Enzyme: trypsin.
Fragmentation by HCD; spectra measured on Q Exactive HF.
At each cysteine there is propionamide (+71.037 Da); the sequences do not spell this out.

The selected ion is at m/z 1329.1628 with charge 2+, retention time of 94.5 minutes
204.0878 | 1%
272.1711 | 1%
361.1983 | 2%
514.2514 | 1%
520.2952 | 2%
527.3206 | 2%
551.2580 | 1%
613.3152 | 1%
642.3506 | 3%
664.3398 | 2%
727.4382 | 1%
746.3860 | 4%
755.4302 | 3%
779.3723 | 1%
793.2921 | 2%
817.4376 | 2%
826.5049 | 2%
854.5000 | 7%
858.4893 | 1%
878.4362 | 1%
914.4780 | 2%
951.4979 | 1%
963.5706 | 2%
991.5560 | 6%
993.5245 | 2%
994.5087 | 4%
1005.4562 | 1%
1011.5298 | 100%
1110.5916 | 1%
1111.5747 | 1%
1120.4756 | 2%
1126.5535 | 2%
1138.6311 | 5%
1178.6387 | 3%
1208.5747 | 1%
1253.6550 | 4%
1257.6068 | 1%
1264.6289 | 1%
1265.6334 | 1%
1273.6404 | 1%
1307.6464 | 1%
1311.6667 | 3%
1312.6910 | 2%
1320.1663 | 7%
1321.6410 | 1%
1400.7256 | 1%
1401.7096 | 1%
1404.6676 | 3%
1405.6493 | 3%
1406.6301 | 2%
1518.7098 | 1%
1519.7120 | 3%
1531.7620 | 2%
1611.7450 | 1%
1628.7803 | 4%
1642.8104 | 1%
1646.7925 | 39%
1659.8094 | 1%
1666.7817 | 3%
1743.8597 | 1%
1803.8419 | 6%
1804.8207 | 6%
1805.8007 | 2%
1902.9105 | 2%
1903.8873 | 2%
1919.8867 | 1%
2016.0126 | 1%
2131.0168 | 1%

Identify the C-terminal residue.
R = arginine.

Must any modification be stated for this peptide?
No modification to report.

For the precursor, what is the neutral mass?
2656.311 Da, found by subtracting 1.00728 from the m/z and multiplying the difference by 2.

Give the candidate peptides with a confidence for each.
KLGIDDLVHFDFMDPPAPETLMR
Estimated confidence: firm
Could also be: none close

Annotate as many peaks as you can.
- 1011.5298: y9
- 1646.7925: b14
- 854.5000: b8
- 1320.1663: p-H2O²⁺
- 1803.8419: y15
- 991.5560: b9
- 1138.6311: b10
- 1253.6550: b11
- 1628.7803: b14-H2O
- 746.3860: y6
- 994.5087: y9-NH3
- 1519.7120: y13
- 1404.6676: y12
- 1666.7817: y14
- 642.3506: b6
- 755.4302: b7
- 993.5245: y9-H2O
- 1126.5535: y10
- 1531.7620: b13
- 1902.9105: y16
- 826.5049: a8
- 914.4780: y8
- 527.3206: b5
- 520.2952: y4
- 817.4376: y7
- 963.5706: a9
- 1400.7256: b12
- 1208.5747: y21²⁺
- 1743.8597: b15
- 1257.6068: y11
- 727.4382: a7
- 2131.0168: y18

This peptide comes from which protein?
ATP-dependent RNA helicase DHX15 (DHX15, O43143), residues 516 to 538.

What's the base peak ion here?
The peak at m/z 1011.5298 is y9: the last 9 residues (PPAPETLMR), charge 1+.

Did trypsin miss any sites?
1 (after K1).